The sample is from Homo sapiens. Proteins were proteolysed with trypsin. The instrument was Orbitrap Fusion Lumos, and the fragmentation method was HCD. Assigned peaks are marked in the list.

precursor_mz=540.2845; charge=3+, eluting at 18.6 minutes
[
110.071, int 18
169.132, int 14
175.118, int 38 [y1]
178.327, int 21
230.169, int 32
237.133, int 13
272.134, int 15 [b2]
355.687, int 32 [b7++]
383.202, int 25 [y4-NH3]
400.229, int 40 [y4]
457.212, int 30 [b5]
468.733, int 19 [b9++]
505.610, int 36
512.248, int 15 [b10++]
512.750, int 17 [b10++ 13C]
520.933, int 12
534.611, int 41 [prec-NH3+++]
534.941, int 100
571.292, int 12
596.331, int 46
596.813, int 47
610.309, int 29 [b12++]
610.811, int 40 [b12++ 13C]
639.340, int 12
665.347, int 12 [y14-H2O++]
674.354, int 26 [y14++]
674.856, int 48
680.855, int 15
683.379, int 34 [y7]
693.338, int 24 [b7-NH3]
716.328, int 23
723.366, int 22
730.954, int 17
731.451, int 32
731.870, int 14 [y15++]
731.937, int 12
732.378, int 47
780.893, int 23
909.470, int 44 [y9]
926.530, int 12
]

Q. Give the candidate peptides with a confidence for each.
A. RDAGGPRPESPVPAGR [99%]

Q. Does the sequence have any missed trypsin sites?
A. Missed after R1; count 1.

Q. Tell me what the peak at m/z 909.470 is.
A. The ion observed at m/z 909.470 is y9. It represents the last 9 residues (PESPVPAGR), charge 1+.

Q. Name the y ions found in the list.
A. y1, y4, y7, y9, y14 and y15.

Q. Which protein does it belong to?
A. Phosphatidylserine synthase 2 (PTDSS2, Q9BVG9), residues 7 to 22.